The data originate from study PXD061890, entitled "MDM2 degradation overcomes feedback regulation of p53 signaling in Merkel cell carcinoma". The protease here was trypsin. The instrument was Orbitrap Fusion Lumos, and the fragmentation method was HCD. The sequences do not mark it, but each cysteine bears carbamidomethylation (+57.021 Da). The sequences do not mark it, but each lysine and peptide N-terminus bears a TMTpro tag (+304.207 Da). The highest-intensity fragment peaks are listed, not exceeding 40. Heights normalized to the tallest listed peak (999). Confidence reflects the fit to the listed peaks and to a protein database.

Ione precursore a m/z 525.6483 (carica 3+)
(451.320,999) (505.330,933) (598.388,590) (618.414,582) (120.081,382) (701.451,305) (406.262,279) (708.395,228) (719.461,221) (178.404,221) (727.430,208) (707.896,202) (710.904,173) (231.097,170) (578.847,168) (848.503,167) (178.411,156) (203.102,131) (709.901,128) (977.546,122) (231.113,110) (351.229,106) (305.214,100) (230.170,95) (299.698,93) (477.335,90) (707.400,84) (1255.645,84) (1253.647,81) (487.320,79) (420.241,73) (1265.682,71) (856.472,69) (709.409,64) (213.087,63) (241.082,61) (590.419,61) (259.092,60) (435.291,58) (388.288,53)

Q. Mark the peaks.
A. 451.320 [y1+ +K] | 598.388 [y2+ +F] | 299.698 [y2++] | 727.430 [y3+ +E] | 856.472 [y4+ +E] | 406.262 [b1+ +T] | 505.330 [b2+ +V] | 618.414 [b3+ +I] | 719.461 [b4+ +T] | 848.503 [b5+ +E] | 977.546 [b6+ +E] | 487.320 [b2-H2O+] | 701.451 [b4-H2O+] | 477.335 [a2+] | 590.419 [a3+] | 203.102 [int TE-CO] | 213.087 [int TE-H2O] | 231.097 [int TE] | 241.082 [int EE-H2O] | 259.092 [int EE] | 120.081 [immonium F] | 305.214 [tag ion]

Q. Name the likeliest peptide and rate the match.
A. TVITEEFK (prob. 0.99)

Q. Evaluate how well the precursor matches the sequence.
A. Compared with the calculated m/z (525.6477), the error amounts to +1.2 ppm.